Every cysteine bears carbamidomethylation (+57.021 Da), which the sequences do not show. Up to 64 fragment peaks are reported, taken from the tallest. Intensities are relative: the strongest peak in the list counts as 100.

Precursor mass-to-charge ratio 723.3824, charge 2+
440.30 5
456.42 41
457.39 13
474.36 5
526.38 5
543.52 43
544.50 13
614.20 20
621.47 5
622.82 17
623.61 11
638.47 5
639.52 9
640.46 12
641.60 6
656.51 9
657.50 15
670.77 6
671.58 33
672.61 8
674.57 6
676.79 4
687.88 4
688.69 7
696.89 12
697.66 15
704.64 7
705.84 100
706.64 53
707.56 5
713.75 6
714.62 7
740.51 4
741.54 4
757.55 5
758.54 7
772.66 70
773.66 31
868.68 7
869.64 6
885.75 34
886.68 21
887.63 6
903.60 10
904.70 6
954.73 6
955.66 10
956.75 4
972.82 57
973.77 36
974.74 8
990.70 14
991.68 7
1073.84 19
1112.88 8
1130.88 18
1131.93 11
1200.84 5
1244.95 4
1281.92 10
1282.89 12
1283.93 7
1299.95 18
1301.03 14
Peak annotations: 543.52 y5 | 671.58 y6 | 772.66 y7 | 885.75 y8 | 972.82 y9 | 1073.84 y10 | 1130.88 y11 | 1244.95 y12 | 474.36 b5 | 674.57 b7 | 903.60 b9 | 990.70 b10 | 1200.84 b12 | 1299.95 b13 | 868.68 y8-NH3 | 954.73 y9-H2O | 955.66 y9-NH3 | 1112.88 y11-H2O | 614.20 y12-H2O++ | 656.51 b7-H2O | 657.50 b7-NH3 | 757.55 b8-H2O | 758.54 b8-NH3 | 1281.92 b13-H2O | 1282.89 b13-NH3 | 456.42 y4 or b5-H2O | 714.62 precursor-H2O++ | 544.50 y5 isotope | 672.61 y6 isotope | 773.66 y7 isotope | 886.68 y8 isotope | 904.70 b9 isotope | 956.75 y9-NH3 isotope | 973.77 y9 isotope | 991.68 b10 isotope | 1131.93 y11 isotope | 1283.93 b13-NH3 isotope | 1301.03 b13 isotope
Ranking:
- SNNGTSLTQSPIVK (confidence 99%)
PTMs: none
Precursor error: -1.3 ppm
Explained intensity: 66%
Bond coverage: 11 of 13
From protein: DNA-directed RNA polymerase subunit beta (rpoB, Q6MRX6)
Protein positions: 789-802

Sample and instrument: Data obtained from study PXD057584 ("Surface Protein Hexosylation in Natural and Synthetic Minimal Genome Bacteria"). Organisms in this study: Mycoplasmoides genitalium G37 and Mycoplasma mycoides subsp. capri str. GM12. Recorded for this sample: strain: JCVI-Syn3A; material: membrane-enriched cell fraction; genotype: synthetic minimal genome; medium: SP4 medium with 3 mg/mL maltose; time: stationary phase; extract: trypsin/Lys-C digest, C18 cleanup. Proteins were subjected to digestion with trypsin. The data come from LTQ Orbitrap Velos Pro. Low-resolution MS/MS; allow 0.5 m/z on fragment masses.